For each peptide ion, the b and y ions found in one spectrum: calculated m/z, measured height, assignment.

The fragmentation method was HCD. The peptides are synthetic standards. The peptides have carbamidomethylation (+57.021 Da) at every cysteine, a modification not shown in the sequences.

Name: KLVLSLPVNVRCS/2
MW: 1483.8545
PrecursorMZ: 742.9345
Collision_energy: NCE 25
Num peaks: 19
106.050 1 y(1)
242.186 10 b(2)
341.255 15 b(3)
422.182 2 y(3)
454.339 21 b(4)
521.250 3 y(4)
541.371 12 b(5)
610.398 3 b(11)^2+
635.293 4 y(5)
654.455 40 b(6)
678.887 2 y(12)^2+
690.413 3 b(12)^2+
831.414 100 y(7)
850.576 3 b(8)
944.498 19 y(8)
1031.530 38 y(9)
1144.614 30 y(10)
1243.683 17 y(11)
1356.767 5 y(12)

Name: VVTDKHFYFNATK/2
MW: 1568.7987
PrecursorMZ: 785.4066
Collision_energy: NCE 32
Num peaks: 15
147.113 42 y(1)
199.144 100 b(2)
248.160 42 y(2)
319.198 25 y(3)
433.241 33 y(4)
578.301 25 y(9)^2+
580.309 25 y(5)
635.814 25 y(10)^2+
686.338 42 y(11)^2+
743.372 67 y(6)
827.441 33 b(7)
890.441 92 y(7)
990.504 25 b(8)
1027.500 83 y(8)
1371.669 50 y(11)

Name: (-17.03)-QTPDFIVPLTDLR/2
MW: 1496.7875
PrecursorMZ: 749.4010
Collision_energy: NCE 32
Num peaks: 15
175.119 3 y(1)
213.087 33 b(2)
288.203 21 y(2)
310.140 2 b(3)
357.711 1 y(6)^2+
403.230 2 y(3)
425.167 41 b(4)
504.278 2 y(4)
572.235 34 b(5)
685.319 9 b(6)
714.414 100 y(6)
813.483 51 y(7)
926.567 23 y(8)
1073.635 4 y(9)
1188.662 2 y(10)

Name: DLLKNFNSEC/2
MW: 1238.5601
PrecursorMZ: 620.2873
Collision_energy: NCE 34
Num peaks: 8
179.048 100 y(1)
229.118 15 b(2)
308.091 2 y(2)
342.202 3 b(3)
395.123 2 y(3)
584.340 2 b(5)
731.409 2 b(6)
898.372 2 y(7)